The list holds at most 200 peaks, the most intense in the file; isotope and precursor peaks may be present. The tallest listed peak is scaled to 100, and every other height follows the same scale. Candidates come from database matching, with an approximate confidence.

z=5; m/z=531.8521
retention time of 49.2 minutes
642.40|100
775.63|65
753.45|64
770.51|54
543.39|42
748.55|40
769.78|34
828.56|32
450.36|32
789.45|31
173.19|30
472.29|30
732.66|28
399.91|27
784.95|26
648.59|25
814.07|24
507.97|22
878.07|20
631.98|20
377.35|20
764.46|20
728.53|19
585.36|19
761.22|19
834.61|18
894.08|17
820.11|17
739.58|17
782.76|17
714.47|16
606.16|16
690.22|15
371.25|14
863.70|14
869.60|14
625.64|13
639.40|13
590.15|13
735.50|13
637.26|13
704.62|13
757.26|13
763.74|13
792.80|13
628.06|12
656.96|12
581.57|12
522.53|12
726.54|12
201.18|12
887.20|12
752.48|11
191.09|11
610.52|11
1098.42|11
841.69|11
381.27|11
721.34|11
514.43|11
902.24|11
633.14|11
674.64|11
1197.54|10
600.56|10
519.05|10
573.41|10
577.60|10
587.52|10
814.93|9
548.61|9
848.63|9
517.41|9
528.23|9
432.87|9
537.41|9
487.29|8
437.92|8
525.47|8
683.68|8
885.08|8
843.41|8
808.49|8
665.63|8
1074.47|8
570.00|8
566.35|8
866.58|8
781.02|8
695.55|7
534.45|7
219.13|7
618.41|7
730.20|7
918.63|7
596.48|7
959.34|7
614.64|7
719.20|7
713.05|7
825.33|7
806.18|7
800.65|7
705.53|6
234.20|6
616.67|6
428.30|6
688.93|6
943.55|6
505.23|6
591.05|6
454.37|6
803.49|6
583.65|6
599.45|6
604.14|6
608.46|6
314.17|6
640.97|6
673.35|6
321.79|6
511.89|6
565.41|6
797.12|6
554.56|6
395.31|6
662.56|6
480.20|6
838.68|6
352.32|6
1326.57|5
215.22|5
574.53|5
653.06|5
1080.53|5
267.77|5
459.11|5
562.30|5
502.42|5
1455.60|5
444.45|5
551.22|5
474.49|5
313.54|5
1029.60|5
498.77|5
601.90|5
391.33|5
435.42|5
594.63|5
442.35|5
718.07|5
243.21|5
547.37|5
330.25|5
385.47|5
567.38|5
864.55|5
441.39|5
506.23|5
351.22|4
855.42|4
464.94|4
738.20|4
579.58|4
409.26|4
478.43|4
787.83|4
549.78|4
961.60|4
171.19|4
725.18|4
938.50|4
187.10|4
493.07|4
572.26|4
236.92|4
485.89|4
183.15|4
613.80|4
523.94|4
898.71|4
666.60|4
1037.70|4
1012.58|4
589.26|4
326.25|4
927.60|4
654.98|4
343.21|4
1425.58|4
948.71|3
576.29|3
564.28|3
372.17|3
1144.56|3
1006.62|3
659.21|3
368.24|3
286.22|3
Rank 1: MSIEEVC[Carbamidomethyl]RKYNTDC[Carbamidomethyl]VQGLTHSK (99%)
Formula: C109H179N33O38S3; Theoretical neutral mass: 2654.2251 Da; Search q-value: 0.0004; Source protein: Sodium/potassium-transporting ATPase subunit alpha (ATP1A3, A0ABM5ETC5); Species: Pogona vitticeps; Residues whose order the peaks leave open: M1-S2, V6-T12, S21-K22
Assigned peaks: [(191.09, "a2"), (201.18, "b2-H2O"), (219.13, "b2"), (234.20, "y2"), (371.25, "y3"), (372.17, "y3 13C"), (472.29, "y4"), (543.39, "b13^3"), (585.36, "y5"), (590.15, "b5"), (591.05, "b5 13C"), (642.40, "y6"), (732.66, "y18^3"), (752.48, "y7-H2O"), (770.51, "y7"), (775.63, "y19^3"), (814.07, "b13^2"), (869.60, "y8"), (885.08, "b14-H2O^2"), (894.08, "b14^2"), (1029.60, "y9"), (1098.42, "y18^2"), (1144.56, "y10")]

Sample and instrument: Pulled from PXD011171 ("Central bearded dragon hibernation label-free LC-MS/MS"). The material is from Pogona vitticeps. Tissue homogenized in RIPA buffer with protease inhibitors, trypsin digestion, nanoLC C18 60 min gradient, Orbitrap Fusion Lumos positive DDA, HCD with ion-trap MS2, label-free quantification, Mascot search. The peptides come from proteins digested with trypsin. MS instrument: Orbitrap Fusion Lumos. Fragment m/z values are accurate only to about 0.5.